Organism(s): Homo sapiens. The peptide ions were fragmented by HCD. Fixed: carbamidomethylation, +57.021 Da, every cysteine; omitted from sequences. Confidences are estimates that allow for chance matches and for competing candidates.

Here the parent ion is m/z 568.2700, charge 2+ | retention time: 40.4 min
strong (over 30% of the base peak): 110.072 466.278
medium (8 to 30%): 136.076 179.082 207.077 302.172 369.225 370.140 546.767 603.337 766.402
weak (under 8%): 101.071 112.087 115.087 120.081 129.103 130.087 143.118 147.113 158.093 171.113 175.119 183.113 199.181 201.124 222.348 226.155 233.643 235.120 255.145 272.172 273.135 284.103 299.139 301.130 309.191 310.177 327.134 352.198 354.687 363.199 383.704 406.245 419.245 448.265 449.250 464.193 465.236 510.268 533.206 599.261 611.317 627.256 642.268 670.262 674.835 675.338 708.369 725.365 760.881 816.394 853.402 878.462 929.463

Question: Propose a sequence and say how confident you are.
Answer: [Carbamyl]-YYYHPPPR (very strong)

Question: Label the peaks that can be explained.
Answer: 175.119 = y1 | 272.172 = y2 | 369.225 = y3 | 466.278 = y4 | 233.643 = y4^2 | 603.337 = y5 | 302.172 = y5^2 | 766.402 = y6 | 383.704 = y6^2 | 929.463 = y7 | 465.236 = y7^2 | 207.077 = b1 | 370.140 = b2 | 533.206 = b3 | 670.262 = b4 | 158.093 = y1-17 | 255.145 = y2-17 | 352.198 = y3-17 | 448.265 = y4-18 | 449.250 = y4-17 | 179.082 = a1 | 642.268 = a4 | 235.120 = HP internal | 273.135 = YH-28 internal | 299.139 = YY-28 internal | 301.130 = YH internal | 327.134 = YY internal | 464.193 = YYH internal | 110.072 = imm H | 112.087 = imm R-17 | 136.076 = imm Y

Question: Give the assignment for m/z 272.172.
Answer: The m/z 272.172 peak is y2, meaning the last 2 residues (PR), charge 1+.

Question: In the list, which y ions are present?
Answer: y1, y2, y3, y4, y5, y6 and y7.